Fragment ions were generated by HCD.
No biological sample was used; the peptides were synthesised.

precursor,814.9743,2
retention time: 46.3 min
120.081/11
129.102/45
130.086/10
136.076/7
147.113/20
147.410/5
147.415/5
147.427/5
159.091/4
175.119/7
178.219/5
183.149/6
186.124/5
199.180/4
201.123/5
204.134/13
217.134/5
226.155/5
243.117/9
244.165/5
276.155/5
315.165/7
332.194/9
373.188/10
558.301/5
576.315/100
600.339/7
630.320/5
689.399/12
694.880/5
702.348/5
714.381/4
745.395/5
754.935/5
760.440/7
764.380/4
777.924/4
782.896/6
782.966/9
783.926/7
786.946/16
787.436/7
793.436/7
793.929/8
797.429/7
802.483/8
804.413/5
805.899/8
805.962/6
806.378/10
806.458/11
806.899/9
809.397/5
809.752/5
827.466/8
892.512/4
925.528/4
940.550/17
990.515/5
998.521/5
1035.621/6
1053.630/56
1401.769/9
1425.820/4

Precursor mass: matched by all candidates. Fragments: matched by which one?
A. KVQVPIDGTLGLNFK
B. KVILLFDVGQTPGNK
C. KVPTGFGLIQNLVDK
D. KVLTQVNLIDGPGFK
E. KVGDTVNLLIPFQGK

Answer: E
Matching the b and y ions to the spectrum gives 2 for A, 2 for B, 2 for C, 2 for D and 13 for E.

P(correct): 0.99
Matched peaks: 147.11 y1 +K, 204.13 y2 +G, 332.19 y3 +Q, 576.32 y5 +PF, 689.40 y6 +I, 802.48 y7 +L, 1401.77 y13, 600.34 b6, 714.38 b7 +N, 827.47 b8 +L, 940.55 b9 +L, 1053.63 b10 +I, 1425.82 b13 +PFQ, 129.10 y1-H2O, 130.09 y1-NH3, 186.12 y2-H2O, 315.17 y3-NH3, 1035.62 b10-H2O, 805.96 prec-H2O++, 806.46 prec-NH3++, 201.12 TV internal, 373.19 PFQ internal, 120.08 F immonium